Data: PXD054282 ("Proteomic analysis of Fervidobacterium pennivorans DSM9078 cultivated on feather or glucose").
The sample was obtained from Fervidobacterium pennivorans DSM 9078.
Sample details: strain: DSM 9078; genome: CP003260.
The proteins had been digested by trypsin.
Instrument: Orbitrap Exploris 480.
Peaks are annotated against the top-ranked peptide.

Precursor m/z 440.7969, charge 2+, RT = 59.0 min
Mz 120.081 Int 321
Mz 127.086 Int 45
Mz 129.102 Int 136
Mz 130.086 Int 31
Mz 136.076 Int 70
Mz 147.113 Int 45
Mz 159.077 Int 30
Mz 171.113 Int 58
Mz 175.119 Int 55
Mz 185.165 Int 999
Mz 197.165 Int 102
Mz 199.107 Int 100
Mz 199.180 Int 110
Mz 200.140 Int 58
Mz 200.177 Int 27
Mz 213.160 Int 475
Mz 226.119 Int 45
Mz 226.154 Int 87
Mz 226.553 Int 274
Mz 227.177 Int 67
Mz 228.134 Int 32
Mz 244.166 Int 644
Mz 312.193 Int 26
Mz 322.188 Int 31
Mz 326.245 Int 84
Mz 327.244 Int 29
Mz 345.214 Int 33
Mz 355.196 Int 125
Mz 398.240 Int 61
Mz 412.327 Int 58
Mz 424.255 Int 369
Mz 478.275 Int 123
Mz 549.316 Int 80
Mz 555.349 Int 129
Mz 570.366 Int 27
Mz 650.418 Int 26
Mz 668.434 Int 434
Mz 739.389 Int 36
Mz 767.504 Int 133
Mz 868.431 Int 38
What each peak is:
147.113  y1 +K
244.166  y2 +P
345.214  y3 +T
555.349  y5 +IP
668.434  y6 +L
767.504  y7 +V
213.160  b2 +IV
326.245  b3 +L
129.102  y1-H2O
130.086  y1-NH3
226.154  y2-H2O
424.255  y4-H2O
650.418  y6-H2O
185.165  a2
171.113  int. PT-CO
199.107  int. PT
199.180  int. LI-CO
227.177  int. LI
312.193  int. IPT
Possible identities: {"IVLIPTPK": 0.99}
Mods: none; Chemical formula: C43H77N9O10; Precursor error: -0.1 ppm; Intensity explained: 70%; Cleavages seen: 6 of 7; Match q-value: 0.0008; Protein: Polymerase/histidinol phosphatase N-terminal domain-containing protein (Ferpe_0423, H9UAM0); Protein positions: 495-502; Species: Fervidobacterium pennivorans; Peptide ends: one end was not made by the enzyme